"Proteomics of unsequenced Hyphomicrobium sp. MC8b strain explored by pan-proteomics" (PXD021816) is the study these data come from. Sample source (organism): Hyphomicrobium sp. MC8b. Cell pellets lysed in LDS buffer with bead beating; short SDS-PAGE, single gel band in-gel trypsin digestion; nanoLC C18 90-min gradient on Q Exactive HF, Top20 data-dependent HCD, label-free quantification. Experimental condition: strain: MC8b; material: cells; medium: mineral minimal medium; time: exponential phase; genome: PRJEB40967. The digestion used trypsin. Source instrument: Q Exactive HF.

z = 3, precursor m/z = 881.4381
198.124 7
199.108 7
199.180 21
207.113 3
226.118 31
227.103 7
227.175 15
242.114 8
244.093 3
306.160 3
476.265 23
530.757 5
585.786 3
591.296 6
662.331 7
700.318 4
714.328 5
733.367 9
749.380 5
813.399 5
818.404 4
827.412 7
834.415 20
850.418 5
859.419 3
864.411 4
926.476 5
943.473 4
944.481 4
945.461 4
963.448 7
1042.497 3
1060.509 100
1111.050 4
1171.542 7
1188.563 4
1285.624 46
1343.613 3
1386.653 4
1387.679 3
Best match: LLLDEDGAVSATATPQPETAADAVMR
Assignment confidence: confident
Could also be: none close
PTMs: none; Formula: C111H184N30O42S; Mass error: +0.7 ppm; Share of listed intensity explained: 85%; Bond coverage: 14 of 25; From protein: Probable branched-chain-amino-acid aminotransferase (SAMN04488557_2902, A0A1I7NQQ0); Protein positions: 476-501; Precursor neutral mass: 2641.292 Da; Stretches of unproven order: L3-A8, S10-A13, A23-V24, M25-R26
Ion assignments: 1060.509 y10; 1285.624 y12; 226.118 internal PQ; 476.265 y4; 199.180 a2; 834.415 y8; 227.175 b2; 733.367 y7; 662.331 y6; 199.108 internal TP; 963.448 y9; 827.412 b8; 1171.542 y11-NH3; 227.103 internal PE; 198.124 internal PQ-CO; 591.296 y5; 926.476 b9; 530.757 y10^2+; 945.461 y9-H2O; 1188.563 y11; 1386.653 y13; 244.093 internal DGA; 1042.497 y10-H2O; 306.160 y2; 585.786 y11-H2O^2+